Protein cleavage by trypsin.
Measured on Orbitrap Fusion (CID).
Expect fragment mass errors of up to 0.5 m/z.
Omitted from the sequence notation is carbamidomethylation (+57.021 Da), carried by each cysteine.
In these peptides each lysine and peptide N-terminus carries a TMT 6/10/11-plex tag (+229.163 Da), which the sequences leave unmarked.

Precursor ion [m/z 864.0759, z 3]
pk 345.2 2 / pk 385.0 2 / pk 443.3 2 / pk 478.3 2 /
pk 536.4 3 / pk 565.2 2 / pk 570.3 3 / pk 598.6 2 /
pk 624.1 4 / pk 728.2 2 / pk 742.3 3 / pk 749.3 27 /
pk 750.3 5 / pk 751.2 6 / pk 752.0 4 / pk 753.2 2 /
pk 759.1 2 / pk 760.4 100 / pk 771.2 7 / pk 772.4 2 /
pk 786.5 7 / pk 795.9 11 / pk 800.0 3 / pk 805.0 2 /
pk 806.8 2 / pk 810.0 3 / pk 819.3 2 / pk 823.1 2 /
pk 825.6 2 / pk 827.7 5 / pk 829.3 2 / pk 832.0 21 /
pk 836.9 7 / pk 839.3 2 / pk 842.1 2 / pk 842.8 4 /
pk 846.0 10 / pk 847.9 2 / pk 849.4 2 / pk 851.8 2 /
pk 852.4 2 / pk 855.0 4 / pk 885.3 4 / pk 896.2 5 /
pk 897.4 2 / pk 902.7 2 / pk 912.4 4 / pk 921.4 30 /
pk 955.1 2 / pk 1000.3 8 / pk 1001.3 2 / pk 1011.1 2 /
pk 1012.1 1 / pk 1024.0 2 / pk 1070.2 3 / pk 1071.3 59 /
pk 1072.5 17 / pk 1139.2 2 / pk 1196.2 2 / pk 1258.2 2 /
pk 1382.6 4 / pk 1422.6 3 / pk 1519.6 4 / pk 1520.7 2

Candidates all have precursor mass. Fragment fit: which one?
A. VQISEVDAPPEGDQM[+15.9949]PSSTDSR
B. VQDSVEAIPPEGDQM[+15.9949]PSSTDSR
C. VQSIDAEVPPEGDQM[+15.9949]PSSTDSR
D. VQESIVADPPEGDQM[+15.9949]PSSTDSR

Option A, VQISEVDAPPEGDQM[+15.9949]PSSTDSR. How many b and y ions does each candidate match? 19 for A, 14 for B, 15 for C and 16 for D.

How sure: 0.99
Fragment annotation: y5 (565.2), b3 (570.3), y7 (749.3), y7 isotope (750.3), y14-H2O++ (751.2), y14++ (760.4), b5 (786.5), y15++ (795.9), b14++ (847.9), b6 (885.3), y8 (896.2), y8 isotope (897.4), y17++ (902.7), b15-H2O++ (912.4), b15++ (921.4), b7 (1000.3), b7 isotope (1001.3), b8 (1071.3), y13 (1422.6), y14 (1519.6), y14 isotope (1520.7)